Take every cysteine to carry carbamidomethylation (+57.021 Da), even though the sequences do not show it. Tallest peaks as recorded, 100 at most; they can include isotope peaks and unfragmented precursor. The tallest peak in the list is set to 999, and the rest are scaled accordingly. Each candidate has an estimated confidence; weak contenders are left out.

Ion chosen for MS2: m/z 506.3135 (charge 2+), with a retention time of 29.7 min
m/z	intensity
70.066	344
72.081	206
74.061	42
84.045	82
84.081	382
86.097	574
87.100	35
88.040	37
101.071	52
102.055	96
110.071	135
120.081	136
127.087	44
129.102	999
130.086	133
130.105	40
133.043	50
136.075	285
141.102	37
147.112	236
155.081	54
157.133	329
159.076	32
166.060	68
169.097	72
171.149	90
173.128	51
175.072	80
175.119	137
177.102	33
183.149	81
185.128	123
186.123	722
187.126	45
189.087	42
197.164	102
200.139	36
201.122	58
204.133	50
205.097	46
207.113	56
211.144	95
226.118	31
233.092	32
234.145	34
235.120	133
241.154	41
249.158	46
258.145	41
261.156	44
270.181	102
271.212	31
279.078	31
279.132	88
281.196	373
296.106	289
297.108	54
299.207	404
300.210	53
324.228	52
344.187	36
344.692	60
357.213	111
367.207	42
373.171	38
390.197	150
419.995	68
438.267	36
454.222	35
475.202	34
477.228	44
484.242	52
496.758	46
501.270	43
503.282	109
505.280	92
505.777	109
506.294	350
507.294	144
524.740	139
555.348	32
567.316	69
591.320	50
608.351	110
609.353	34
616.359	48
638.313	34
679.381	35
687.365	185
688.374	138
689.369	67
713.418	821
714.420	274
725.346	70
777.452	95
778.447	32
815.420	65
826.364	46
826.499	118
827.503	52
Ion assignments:
- P immonium, 70.066
- E-H2O immonium, 84.045
- K-NH3 immonium, 84.081
- L/I immonium, 86.097
- L/I immonium M+1, 87.100
- E immonium, 102.055
- y1-H2O, 129.102
- y1-NH3, 130.086
- y1-H2O M+1, 130.105
- y1, 147.112
- b2-NH3, 169.097
- b2, 186.123
- b2 M+1, 187.126
- y2-H2O, 258.145
- a3, 271.212
- b3-H2O, 281.196
- b3, 299.207
- b3 M+1, 300.210
- internal-LPI, 324.228
- y6^2, 357.213
- y3-NH3, 373.171
- y3, 390.197
- internal-PIIN, 438.267
- y4, 503.282
- internal-PIINE, 567.316
- y6, 713.418
- y6 M+1, 714.420
- y7, 826.499
- y7 M+1, 827.503
Suggested sequence: GKLPIINEK
Certainty: near certain
Next best: none found
PTMs: none | Chemical formula: C46H82N12O13 | Error: +0.0 ppm | Cleavages seen: 5 of 8 | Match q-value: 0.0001 | From protein: Inosine-5'-monophosphate dehydrogenase (A0A7M7T9R4) | Position in protein: 213-221 | Taxon: Nasonia vitripennis | Neutral mass: 1010.612 Da | Stretches of unproven order: G1-K2, P4-I5, N7-E8

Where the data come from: The sample comes from Nasonia vitripennis. Digest: trypsin. Data were collected on Q Exactive HF.